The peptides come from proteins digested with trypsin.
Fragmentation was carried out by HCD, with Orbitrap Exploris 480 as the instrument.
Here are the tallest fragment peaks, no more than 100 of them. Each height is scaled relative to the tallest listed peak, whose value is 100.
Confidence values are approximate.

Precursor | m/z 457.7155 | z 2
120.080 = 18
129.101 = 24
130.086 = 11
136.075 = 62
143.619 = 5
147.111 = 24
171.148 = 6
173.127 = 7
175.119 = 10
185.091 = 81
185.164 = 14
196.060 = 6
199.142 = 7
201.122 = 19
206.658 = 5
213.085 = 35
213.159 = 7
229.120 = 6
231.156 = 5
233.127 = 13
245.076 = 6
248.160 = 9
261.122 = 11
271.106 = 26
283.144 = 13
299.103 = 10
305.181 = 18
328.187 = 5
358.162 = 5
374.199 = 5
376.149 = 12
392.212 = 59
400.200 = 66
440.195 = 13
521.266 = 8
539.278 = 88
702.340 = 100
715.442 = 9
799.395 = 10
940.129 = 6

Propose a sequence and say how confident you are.
1. DPYFSGTK	99%

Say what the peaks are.
120.080  Imm-F
129.101  y(1)-H2O
130.086  y(1)-NH3
136.075  Imm-Y
147.111  y(1)
185.091  a(2)
213.085  b(2)
233.127  int PY-CO
248.160  y(2)
261.122  int PY
305.181  y(3)
374.199  y(4)-H2O
376.149  b(3)
392.212  y(4)
400.200  y(7)^2+
521.266  y(5)-H2O
539.278  y(5)
702.340  y(6)
799.395  y(7)